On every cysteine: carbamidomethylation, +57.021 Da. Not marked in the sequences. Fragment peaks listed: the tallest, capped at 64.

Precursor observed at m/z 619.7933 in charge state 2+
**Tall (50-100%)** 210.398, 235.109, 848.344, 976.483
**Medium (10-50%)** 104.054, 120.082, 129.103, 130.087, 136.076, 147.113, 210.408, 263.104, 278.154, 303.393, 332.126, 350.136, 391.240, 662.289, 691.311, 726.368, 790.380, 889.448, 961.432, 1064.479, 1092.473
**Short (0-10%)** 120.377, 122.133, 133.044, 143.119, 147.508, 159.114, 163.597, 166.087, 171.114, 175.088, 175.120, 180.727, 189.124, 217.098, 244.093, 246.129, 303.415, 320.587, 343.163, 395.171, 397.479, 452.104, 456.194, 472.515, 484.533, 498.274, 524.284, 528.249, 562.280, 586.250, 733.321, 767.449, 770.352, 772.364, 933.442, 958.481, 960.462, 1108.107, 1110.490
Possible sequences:
- DFSVVYDLMK, carrying a sodium ion in place of a proton (+21.982 Da) at an undetermined site - fairly high
Precursor neutral mass: 1237.572 Da
Fragment annotation: 104.054 = imm M | 120.082 = imm F | 129.103 = y(1)-H2O+ | 130.087 = y(1)-NH3+ | 136.076 = imm Y | 147.113 = y(1)+ | 235.109 = a(2)+ | 263.104 = b(2)+ | 278.154 = y(2)+ | 332.126 = b(3)-H2O+ | 350.136 = b(3)+ | 391.240 = y(3)+ | 528.249 = y(4)+ | 562.280 = y(9)++ | 691.311 = y(5)+ | 772.364 = y(6)-H2O+ | 790.380 = y(6)+ | 848.344 = b(7)+ | 889.448 = y(7)+ | 933.442 = a(8)+ | 958.481 = y(8)-H2O+ | 961.432 = b(8)+ | 976.483 = y(8)+ | 1064.479 = a(9)+ | 1092.473 = b(9)+

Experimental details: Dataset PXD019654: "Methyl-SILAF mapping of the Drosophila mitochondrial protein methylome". The biological material was derived from Drosophila melanogaster. For digestion, trypsin was used. The fragments were produced by HCD.